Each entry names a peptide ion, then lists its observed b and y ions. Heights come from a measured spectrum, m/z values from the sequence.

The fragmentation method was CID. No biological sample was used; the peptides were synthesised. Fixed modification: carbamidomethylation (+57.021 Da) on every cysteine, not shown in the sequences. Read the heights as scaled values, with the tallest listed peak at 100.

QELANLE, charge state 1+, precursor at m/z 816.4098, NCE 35
258.108 (5) <b2>
371.193 (23) <b3>
375.187 (9) <y3>
442.230 (23) <b4>
446.225 (9) <y4>
556.273 (32) <b5>
559.309 (45) <y5>
669.357 (100) <b6>

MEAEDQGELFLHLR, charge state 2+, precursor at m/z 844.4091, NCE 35
261.090 (10) <b2>
288.203 (11) <y2>
332.127 (11) <b3>
425.262 (48) <y3>
461.170 (7) <b4>
538.346 (64) <y4>
556.814 (11) <y9++>
576.197 (27) <b5>
614.328 (14) <y10++>
678.849 (18) <y11++>
685.414 (61) <y5>
704.256 (8) <b6>
714.367 (100) <y12++>
761.277 (5) <b7>
778.889 (16) <y13++>
798.498 (52) <y6>
890.320 (12) <b8>
927.541 (19) <y7>
984.562 (75) <y8>
1003.404 (15) <b9>
1112.621 (67) <y9>
1150.472 (17) <b10>
1227.648 (38) <y10>
1263.556 (11) <b11>
1356.691 (9) <y11>
1400.615 (22) <b12>
1427.728 (9) <y12>
1513.699 (15) <b13>

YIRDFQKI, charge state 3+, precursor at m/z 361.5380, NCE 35
132.102 (3) <y1>
217.132 (1) <b3++>
260.197 (4) <y2>
268.166 (2) <y4++>
274.645 (7) <b4++>
277.155 (7) <b2>
325.679 (9) <y5++>
348.179 (2) <b5++>
388.255 (6) <y3>
403.730 (100) <y6++>
460.272 (52) <y7++>
476.256 (6) <b7++>
535.324 (4) <y4>
548.283 (3) <b4>
823.410 (2) <b6>

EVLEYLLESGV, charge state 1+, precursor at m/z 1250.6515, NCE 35
617.350 (4) <y6>
634.308 (5) <b5>
747.392 (25) <b6>
780.414 (4) <y7>
860.476 (45) <b7>
909.456 (2) <y8>
989.519 (100) <b8>
1022.540 (4) <y9>
1076.551 (85) <b9>
1133.573 (41) <b10>